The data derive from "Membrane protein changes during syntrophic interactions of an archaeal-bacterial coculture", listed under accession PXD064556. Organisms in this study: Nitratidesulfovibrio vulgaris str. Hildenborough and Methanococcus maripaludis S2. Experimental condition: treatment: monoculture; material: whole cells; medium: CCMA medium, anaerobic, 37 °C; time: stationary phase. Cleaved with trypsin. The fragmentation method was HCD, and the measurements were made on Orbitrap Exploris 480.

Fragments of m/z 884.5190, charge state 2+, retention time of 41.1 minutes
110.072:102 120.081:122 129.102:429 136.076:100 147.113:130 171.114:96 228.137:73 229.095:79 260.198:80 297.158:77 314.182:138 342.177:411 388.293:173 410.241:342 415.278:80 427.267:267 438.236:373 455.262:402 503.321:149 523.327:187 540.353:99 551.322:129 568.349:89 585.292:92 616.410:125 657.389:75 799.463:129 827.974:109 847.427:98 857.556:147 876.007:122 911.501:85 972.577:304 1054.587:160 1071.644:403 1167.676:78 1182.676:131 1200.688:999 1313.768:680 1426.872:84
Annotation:
147.113	y1
260.198	y2
388.293	y3
503.321	y4
616.410	y5
857.556	y7
972.577	y8
1071.644	y9
1200.688	y10
1313.768	y11
657.389	y11++
1426.872	y12
799.463	y14++
827.974	y15++
171.114	b2
228.137	b3
342.177	b4
455.262	b5
568.349	b6
911.501	b9
129.102	y1-H2O
1182.676	y10-H2O
438.236	b5-NH3
551.322	b6-NH3
314.182	a4
427.267	a5
540.353	a6
876.007	precursor-NH3++
229.095	int GGN
Rank 1: LGGNLIEVDQILDKIK
Certainty: 0.99
Other possibilities: none found
Chemical formula: C79H138N20O25 | Precursor mass error: +5.2 ppm | Explained intensity: 82% | Backbone bonds with an ion: 14 of 15 | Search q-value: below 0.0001 | From protein: 2-oxoisovalerate oxidoreductase subunit beta (vorB, Q6LXS6) | Order taken from the database: Q10-I11